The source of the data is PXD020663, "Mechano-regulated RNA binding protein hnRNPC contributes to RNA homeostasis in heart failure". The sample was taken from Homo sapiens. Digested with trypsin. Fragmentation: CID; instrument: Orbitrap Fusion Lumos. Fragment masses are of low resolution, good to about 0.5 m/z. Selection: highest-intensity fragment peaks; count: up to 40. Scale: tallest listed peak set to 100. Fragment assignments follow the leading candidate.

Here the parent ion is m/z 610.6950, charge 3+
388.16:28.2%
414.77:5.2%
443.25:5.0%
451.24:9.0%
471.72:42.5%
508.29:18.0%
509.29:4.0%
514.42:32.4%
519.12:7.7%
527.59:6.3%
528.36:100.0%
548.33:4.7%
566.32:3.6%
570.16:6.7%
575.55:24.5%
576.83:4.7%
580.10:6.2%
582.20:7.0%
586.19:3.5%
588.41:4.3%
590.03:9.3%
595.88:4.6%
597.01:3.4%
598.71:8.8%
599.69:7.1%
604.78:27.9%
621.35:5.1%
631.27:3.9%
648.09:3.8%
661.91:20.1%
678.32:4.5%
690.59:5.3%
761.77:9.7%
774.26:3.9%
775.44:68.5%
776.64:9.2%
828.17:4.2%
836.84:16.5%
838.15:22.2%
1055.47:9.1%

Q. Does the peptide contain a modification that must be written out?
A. Yes, specifically a TMTpro tag on the N-terminus and a TMTpro tag on K13.

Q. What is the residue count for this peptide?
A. A total of 13 residues.

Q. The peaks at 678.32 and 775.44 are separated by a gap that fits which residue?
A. Between the peaks lies a gap of 97.12, matching proline (P), for which the residue mass is 97.05.

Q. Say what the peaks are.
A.
  451.24 y1 +K[TMTpro]
  508.29 y2 +G
  621.35 y3 +L
  678.32 y4 +G
  775.44 y5 +P
  388.16 y5++
  598.71 y10++
  414.77 b5++
  443.25 b6++ +G
  471.72 b7++ +G
  1055.47 b8 +L
  528.36 b8++
  576.83 b9++ +P
  661.91 b11++ +GL
  604.78 prec-H2O+++
  509.29 y2 13C
  776.64 y5 13C

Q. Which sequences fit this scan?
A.
- [TMTpro]-ESLGHGGLPGLGK[TMTpro]	high

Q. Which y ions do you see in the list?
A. y1, y2, y3, y4, y5 and y10.